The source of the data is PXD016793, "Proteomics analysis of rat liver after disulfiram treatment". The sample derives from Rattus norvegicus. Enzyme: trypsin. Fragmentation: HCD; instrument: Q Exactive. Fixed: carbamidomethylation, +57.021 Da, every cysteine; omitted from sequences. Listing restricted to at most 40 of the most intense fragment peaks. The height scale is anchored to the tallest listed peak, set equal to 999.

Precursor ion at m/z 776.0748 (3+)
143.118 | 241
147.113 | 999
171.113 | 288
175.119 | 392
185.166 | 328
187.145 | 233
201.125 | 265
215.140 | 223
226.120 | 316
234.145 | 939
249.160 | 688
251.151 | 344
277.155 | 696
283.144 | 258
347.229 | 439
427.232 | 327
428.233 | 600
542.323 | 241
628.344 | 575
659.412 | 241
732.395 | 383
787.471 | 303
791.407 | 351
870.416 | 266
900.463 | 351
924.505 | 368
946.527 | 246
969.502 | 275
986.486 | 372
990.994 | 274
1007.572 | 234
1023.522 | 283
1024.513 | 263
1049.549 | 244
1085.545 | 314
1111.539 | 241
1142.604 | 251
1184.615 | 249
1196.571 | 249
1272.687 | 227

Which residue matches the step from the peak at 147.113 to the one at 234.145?
Between the peaks lies a gap of 87.032, matching serine (S), for which the residue mass is 87.032.

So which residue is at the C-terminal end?
K, that is, lysine.

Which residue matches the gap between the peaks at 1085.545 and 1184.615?
The gap equals 99.070 and corresponds to valine (V), which has a residue mass of 99.068.

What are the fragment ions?
y1+ 147.113
y2+ 234.145
b2+ 277.155
a2+ 249.160
y3+ 347.229
b8+ 986.486
y16++ 900.463
int. LH 251.151
b9+ 1085.545
y7+ 787.471
int. GL 171.113
int. IS 201.125
y10+ 1142.604
b10+ 1184.615
int. GL-CO 143.118
y6+ 659.412
y9-CH4SO+ 1007.572

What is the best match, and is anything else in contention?
#1 YLLHGLECVVAM[Oxidation]HQAQLISK, firm, 99%